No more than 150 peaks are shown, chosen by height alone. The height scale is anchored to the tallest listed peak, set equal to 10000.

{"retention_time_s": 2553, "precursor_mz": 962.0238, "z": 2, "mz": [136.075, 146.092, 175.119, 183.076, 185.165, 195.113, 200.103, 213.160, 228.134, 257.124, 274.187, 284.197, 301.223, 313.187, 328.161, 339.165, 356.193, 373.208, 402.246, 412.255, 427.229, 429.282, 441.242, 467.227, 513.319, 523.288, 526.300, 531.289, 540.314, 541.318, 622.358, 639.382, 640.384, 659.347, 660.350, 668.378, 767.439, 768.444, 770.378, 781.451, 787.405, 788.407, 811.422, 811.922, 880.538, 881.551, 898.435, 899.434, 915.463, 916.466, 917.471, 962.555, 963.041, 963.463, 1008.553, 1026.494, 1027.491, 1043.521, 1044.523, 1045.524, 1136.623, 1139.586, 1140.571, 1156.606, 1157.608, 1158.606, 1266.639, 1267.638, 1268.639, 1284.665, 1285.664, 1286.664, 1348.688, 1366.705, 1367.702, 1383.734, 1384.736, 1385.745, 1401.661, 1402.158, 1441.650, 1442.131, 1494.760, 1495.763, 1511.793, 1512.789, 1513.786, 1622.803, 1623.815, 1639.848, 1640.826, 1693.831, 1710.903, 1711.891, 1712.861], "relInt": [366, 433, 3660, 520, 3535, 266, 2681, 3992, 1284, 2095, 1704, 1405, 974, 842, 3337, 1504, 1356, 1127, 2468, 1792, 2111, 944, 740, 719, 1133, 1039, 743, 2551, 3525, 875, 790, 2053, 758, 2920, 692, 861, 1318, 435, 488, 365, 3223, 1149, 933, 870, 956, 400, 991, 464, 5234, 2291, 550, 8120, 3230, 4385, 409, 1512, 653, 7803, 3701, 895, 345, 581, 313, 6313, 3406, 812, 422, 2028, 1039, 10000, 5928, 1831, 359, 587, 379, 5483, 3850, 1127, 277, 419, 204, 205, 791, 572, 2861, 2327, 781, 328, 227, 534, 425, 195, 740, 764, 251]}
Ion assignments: [(175.119, "y1 +R"), (274.187, "y2 +V"), (402.246, "y3 +Q"), (531.289, "y4 +E"), (659.347, "y5 +Q"), (787.405, "y6 +Q"), (915.463, "y7 +Q"), (1043.521, "y8 +Q"), (1156.606, "y9 +L"), (1284.665, "y10 +Q"), (1383.734, "y11 +V"), (1511.793, "y12 +Q"), (1639.848, "y13 +Q"), (213.160, "b2 +VI"), (284.197, "b3 +A"), (412.255, "b4 +Q"), (540.314, "b5 +Q"), (639.382, "b6 +V"), (767.439, "b7 +Q"), (770.378, "y6-NH3"), (898.435, "y7-NH3"), (1026.494, "y8-NH3"), (1139.586, "y9-NH3"), (1267.638, "y10-NH3"), (1366.705, "y11-NH3"), (1494.760, "y12-NH3"), (811.422, "y13-H2O++"), (523.288, "b5-NH3"), (622.358, "b6-NH3"), (185.165, "a2"), (200.103, "internal AQ"), (228.134, "internal QV"), (257.124, "internal QQ"), (313.187, "internal IAQ"), (328.161, "internal AQQ"), (356.193, "internal QQV"), (427.229, "internal AQQV"), (441.242, "internal IAQQ"), (541.318, "b5 isotope"), (640.384, "b6 isotope"), (660.350, "y5 isotope"), (768.444, "b7 isotope"), (788.407, "y6 isotope"), (811.922, "y13-H2O++ isotope"), (899.434, "y7-NH3 isotope"), (916.466, "y7 isotope"), (917.471, "y7 2nd isotope"), (1027.491, "y8-NH3 isotope"), (1044.523, "y8 isotope"), (1045.524, "y8 2nd isotope"), (1157.608, "y9 isotope"), (1158.606, "y9 2nd isotope"), (1268.639, "y10-NH3 isotope"), (1285.664, "y10 isotope"), (1286.664, "y10 2nd isotope"), (1367.702, "y11-NH3 isotope"), (1384.736, "y11 isotope"), (1385.745, "y11 2nd isotope"), (1495.763, "y12-NH3 isotope"), (1512.789, "y12 isotope"), (1513.786, "y12 2nd isotope")]
Assignment: VIAQQVQLQQQQEQVR
Posterior probability: 99%
Mods: none
Molecular formula: C81H139N27O27
Cleavages seen: 14 of 15
Taxon: Mus musculus
Order not fixed by the main ion series: V1-I2

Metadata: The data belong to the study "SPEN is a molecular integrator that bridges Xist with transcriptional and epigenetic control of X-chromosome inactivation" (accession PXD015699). This one is from Mus musculus. Protease: trypsin. Peptides were fragmented with HCD and the spectra were recorded on Q Exactive HF-X.